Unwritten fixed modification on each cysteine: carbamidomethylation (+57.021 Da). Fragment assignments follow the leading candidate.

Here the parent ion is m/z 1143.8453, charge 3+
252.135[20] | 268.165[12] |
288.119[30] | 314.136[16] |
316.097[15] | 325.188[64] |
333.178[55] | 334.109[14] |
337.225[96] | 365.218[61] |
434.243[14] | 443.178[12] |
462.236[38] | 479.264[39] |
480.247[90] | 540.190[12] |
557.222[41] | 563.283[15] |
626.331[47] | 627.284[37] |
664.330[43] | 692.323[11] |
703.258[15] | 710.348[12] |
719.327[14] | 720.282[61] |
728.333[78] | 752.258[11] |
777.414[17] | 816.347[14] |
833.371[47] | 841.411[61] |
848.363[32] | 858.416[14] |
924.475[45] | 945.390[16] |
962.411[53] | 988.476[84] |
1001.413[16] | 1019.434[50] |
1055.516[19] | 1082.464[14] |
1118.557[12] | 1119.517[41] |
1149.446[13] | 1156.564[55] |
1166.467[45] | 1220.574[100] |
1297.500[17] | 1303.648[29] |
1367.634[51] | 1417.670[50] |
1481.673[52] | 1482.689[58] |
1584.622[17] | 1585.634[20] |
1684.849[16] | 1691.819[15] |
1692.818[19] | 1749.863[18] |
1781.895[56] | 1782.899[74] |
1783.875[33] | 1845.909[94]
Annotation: 333.18 y3 +GEK, 480.25 y4 +F, 627.28 y5 +M[Oxidation], 728.33 y6 +T, 841.41 y7 +L, 988.48 y8 +F, 1119.52 y9 +M, 1220.57 y10 +T, 1367.63 y11 +F, 1481.67 y12 +N, 1691.82 y14 +PI, 1845.91 y16 +PG, 557.22 b5, 720.28 b6 +Y, 833.37 b7 +L, 962.41 b8 +E, 1019.43 b9 +G, 1166.47 b10 +M[Oxidation], 1297.50 b11 +M, 1584.62 b14 +SEA, 462.24 y4-H2O, 563.28 y5-CH4SO, 664.33 y6-CH4SO, 777.41 y7-CH4SO, 1303.65 y11-CH4SO, 1684.85 y15-CH4SO, 1781.90 y16-CH4SO, 540.19 b5-NH3, 703.26 b6-NH3, 816.35 b7-NH3, 945.39 b8-NH3, 1001.41 b9-H2O, 1149.45 b10-NH3, 252.14 internal-PGP, 268.17 internal-GPI, 288.12 internal-SEA, 314.14 internal-PTD, 316.10 internal-EGM[Oxidation]-H2O, 325.19 internal-PIN, 334.11 internal-EGM[Oxidation], 365.22 internal-PGPI, 443.18 internal-PTDE, 479.26 internal-PGPIN, 626.33 internal-PGPINF, 719.33 internal-PTDEYL, 1585.63 b14 M+1, 1692.82 y14 M+1, 1782.90 y16-CH4SO M+1
Best hit: NPTDEYLEGM[Oxidation]MSEAPGPINFTMFLTM[Oxidation]FGEK
Match probability: 0.85
Runners-up: NPTDEYLEGMM[Oxidation]SEAPGPINFTMFLTM[Oxidation]FGEK (prob. 0.05)
Modifications: oxidation on M10 and oxidation on M26
Chemical formula: C151H225N33O50S4
Monoisotopic mass: 3428.4961 Da
Matched intensity: 79%
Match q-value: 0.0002
From protein: Myosin regulatory light polypeptide 9 (MYL9, P24844)
Taxon: Homo sapiens
Observed mass: 3428.514 Da

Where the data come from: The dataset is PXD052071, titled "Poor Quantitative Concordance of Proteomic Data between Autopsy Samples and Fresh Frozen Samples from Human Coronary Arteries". Source organism: Homo sapiens. Guanidine extraction, ethanol precipitation, deglycosylation with PNGase F in 18O-water, reduction and alkylation, Trypsin/LysC digestion, C18 cleanup; nanoLC (EASY-Spray C18, 50 cm, 120 min) on Q Exactive HF, DDA top-15 HCD, label-free. Sample details: material: left anterior descending coronary artery, proximal segment. Digestion enzyme: trypsin. MS instrument: Q Exactive HF | fragmentation: HCD.